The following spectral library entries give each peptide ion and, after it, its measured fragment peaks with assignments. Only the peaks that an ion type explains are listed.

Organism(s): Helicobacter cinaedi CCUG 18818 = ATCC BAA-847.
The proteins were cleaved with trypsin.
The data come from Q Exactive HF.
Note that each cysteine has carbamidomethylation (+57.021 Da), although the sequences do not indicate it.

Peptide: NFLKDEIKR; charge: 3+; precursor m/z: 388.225
m/z: 120.081; Int: 100 <immonium F>
m/z: 158.093; Int: 7 <y1-17>
m/z: 175.119; Int: 64 <y1>
m/z: 208.652; Int: 19 <y3(2+)>
m/z: 234.123; Int: 30 <a2>
m/z: 242.186; Int: 8 <LK internal>
m/z: 264.168; Int: 11 <y4-18(2+)>
m/z: 286.187; Int: 3 <y2-17>
m/z: 303.213; Int: 25 <y2>
m/z: 350.210; Int: 7 <y8(3+)>
m/z: 375.204; Int: 3 <b3>
m/z: 386.222; Int: 10 <y6-17(2+)>
m/z: 394.734; Int: 40 <y6(2+)>
m/z: 416.298; Int: 10 <y3>
m/z: 442.270; Int: 3 <y7-18(2+)>
m/z: 451.277; Int: 30 <y7(2+)>
m/z: 524.812; Int: 16 <y8(2+)>
m/z: 545.343; Int: 26 <y4>
m/z: 642.359; Int: 4 <y5-18>
m/z: 660.368; Int: 69 <y5>
m/z: 788.463; Int: 24 <y6>
m/z: 901.543; Int: 4 <y7>
Confidence: confident, 99%